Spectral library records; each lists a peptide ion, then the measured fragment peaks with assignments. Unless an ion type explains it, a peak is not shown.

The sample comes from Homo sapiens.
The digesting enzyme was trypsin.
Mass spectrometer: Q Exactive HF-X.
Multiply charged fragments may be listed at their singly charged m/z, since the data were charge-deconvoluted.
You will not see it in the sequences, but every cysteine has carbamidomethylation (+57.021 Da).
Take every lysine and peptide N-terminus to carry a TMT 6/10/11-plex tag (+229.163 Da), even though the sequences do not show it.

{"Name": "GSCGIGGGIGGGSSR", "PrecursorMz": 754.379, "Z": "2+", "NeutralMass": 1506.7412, "mz": [112.087,158.092,175.119,230.170,245.124,287.192,346.228,374.223,503.221,506.261,520.247,534.256,591.278,676.366,704.362,747.370,761.383,787.369,804.395,818.405,875.426,960.516,974.501,988.511,1045.532,1102.553,1134.532,1221.563,1507.750], "intensity": [1,3,7,5,2,1,1,2,2,2,2,2,4,4,4,2,2,1,6,2,7,3,3,3,2,1,2,2,100], "assignment": ["imm R-NH3","y1-NH3","y1","cleaved tag","y2-NH3","b1","a2","b2","y6-NH3","a3","y6","b3","b4","a5","b5","y9","b6","y10-NH3","y10","b7","b8","a9","y12","b9","b10","b11","y13","y14","precursor"]}
Match confidence: high

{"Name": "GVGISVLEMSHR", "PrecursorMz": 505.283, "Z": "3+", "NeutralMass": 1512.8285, "mz": [110.071,158.092,175.119,215.139,225.098,230.170,243.134,287.193,295.151,312.178,358.265,382.183,386.259,399.210,443.281,528.371,530.250,556.366,615.403,625.387,641.282,643.398,659.292,714.471,724.456,742.466,772.377], "intensity": [42,9,58,10,11,46,9,11,13,12,11,8,20,28,90,28,57,61,12,79,21,100,68,15,13,29,61], "assignment": ["imm H","y1-NH3","y1","internal-LE-CO","internal-SH","cleaved tag","internal-LE","b1","y2-NH3","y2","a2","y3-NH3","b2","y3","b3","a4","y4","b4","a5","b5-H2O","y5-H2O","b5","y5","a6","b6-H2O","b6","y6"]}
Match confidence: high

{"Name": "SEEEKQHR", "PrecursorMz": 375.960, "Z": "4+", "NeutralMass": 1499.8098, "mz": [101.071,102.055,110.072,112.087,156.593,158.093,175.120,212.109,230.171,289.208,312.179,317.203,418.251,423.211,440.238,446.246,454.767,547.294,557.279,575.290,780.470,797.497,909.516,926.540,1055.582,1061.591], "intensity": [6,58,42,7,4,11,64,7,100,8,24,35,15,16,17,58,10,9,8,34,13,27,6,17,9,8], "assignment": ["imm Q","imm E","imm H","imm R-NH3","y2^2","y1-NH3","y1","y3-NH3^2","cleaved tag","a1","y2","b1","a2","y3-NH3","y3","b2","y5-H2O^2","a3","b3-H2O","b3","y4-NH3","y4","y5-NH3","y5","y6","b5"]}
Match confidence: high

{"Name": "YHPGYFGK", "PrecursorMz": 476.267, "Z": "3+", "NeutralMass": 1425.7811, "mz": [110.071,120.081,136.076,155.081,230.170,318.145,365.238,376.275,393.233,433.297,502.297,530.292,580.366,627.345,684.366,743.429,800.451], "intensity": [55,21,45,33,80,13,19,49,64,63,53,100,51,6,35,18,23], "assignment": ["imm H","imm F","imm Y","internal-PG","cleaved tag","internal-PGY","a1","y1","b1","y2","a2","b2","y3","b3","b4","y4","y5"]}
Match confidence: high